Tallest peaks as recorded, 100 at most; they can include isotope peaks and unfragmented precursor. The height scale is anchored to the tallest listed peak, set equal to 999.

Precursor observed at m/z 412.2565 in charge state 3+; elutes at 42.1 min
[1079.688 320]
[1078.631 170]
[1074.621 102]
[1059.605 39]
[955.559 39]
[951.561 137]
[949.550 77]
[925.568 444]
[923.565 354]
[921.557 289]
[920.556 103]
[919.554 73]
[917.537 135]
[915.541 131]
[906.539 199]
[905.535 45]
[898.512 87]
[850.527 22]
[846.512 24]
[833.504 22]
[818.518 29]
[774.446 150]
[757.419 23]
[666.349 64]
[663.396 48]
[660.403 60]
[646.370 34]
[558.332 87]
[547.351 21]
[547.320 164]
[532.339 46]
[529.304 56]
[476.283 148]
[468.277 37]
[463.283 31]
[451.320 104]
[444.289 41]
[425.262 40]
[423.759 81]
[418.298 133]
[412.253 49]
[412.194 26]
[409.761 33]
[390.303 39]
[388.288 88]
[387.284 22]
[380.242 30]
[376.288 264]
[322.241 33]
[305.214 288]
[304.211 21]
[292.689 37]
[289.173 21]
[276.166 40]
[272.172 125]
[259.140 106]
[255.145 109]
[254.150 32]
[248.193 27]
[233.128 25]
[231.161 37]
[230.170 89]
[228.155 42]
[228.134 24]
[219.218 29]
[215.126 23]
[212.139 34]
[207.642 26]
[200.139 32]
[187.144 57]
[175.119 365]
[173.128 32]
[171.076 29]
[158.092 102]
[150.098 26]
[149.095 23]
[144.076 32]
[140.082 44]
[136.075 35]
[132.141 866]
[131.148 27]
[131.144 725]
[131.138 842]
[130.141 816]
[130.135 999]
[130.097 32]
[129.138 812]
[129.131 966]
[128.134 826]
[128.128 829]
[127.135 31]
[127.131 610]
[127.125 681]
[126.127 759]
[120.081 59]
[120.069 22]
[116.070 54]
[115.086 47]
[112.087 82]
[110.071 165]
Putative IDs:
1. (tmtpro)-RNLASITR: 99%
Molecular formula: C46[13C]7H96N16[15N]2O15; Monoisotopic mass: 1233.7478 Da; Share of listed intensity explained: 69%; Cleavages seen: 7 of 7; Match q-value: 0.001; Source protein: Scinderin (Scin, Q60604); Location: 517-524; Precursor neutral mass: 1233.748 Da; Order not fixed by the main ion series: none
Fragment matches: 112.087 immonium R-17 | 126.127 reporter | 127.125 reporter | 127.131 reporter | 127.135 reporter | 128.128 reporter | 128.134 reporter | 129.131 reporter | 129.138 reporter | 130.135 reporter | 130.141 reporter | 131.138 reporter | 131.144 reporter | 131.148 reporter | 132.141 reporter | 158.092 y1-17 | 175.119 y1 | 231.161 b1^2+ | 259.140 y2-17 | 276.166 y2 | 305.214 whole tag | 380.242 b4^2+ | 412.253 parent^3+ | 423.759 b5^2+ | 476.283 y4 | 529.304 y5-18 | 547.320 y5 | 558.332 b2-17 | 660.403 y6 | 757.419 y7-17 | 774.446 y7 | 818.518 a5 | 846.512 b5

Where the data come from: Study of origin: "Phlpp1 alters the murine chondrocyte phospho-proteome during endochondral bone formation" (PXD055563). The sample was obtained from Mus musculus. Experimental condition: material: chondrocytes; extract: total protein (unenriched); fraction: 05. The sample was digested using trypsin. For these measurements the instrument was Orbitrap Fusion Lumos.